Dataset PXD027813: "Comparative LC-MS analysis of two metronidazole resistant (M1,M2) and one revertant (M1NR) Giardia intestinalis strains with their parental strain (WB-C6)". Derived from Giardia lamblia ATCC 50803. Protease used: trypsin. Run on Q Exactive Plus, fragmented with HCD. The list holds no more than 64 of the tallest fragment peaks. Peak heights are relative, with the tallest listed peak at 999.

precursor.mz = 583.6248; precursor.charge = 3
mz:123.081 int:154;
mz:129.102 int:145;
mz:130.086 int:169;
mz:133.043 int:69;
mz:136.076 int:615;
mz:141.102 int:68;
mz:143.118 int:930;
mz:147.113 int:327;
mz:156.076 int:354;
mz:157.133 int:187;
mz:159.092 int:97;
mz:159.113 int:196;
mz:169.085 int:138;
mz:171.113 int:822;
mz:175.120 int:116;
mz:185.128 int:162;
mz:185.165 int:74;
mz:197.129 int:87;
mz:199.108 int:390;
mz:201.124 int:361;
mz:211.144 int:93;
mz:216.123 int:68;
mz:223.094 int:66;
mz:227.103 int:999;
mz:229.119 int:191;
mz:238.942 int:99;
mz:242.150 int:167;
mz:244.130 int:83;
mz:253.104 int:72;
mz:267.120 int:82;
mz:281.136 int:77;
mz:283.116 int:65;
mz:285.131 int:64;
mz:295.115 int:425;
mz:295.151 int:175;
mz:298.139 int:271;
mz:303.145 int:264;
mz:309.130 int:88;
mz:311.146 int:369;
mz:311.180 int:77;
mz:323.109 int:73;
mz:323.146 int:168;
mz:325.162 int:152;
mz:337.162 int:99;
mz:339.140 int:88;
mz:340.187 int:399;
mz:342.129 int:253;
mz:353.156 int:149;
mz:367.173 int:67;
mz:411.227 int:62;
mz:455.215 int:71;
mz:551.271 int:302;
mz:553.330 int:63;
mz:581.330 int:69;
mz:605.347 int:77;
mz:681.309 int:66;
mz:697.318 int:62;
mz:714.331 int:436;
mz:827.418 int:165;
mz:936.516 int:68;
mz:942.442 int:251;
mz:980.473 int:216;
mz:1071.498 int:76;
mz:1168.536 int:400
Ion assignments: 147.113: y1, 551.271: y4, 714.331: y5, 827.418: y6, 942.442: y7, 1168.536: y9, 171.113: b2, 242.150: b3, 581.330: b6, 129.102: y1-H2O, 130.086: y1-NH3, 143.118: a2, 553.330: a6, 298.139: internal APE, 340.187: internal PEI, 342.129: internal PED, 411.227: internal LAPE, 455.215: internal IPED, 681.309: internal PEIPED, 133.043: imm. C(cam), 136.076: imm. Y
Sequence: GLAPEIPEDLYC[+57.0215]MIK - confident
Modifications: carbamidomethylation on C12 | Theoretical neutral mass: 1747.8525 Da | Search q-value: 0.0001 | Protein: Ribosomal protein S13 (GL50803_0016652, A8BE02) | Taxon: Giardia intestinalis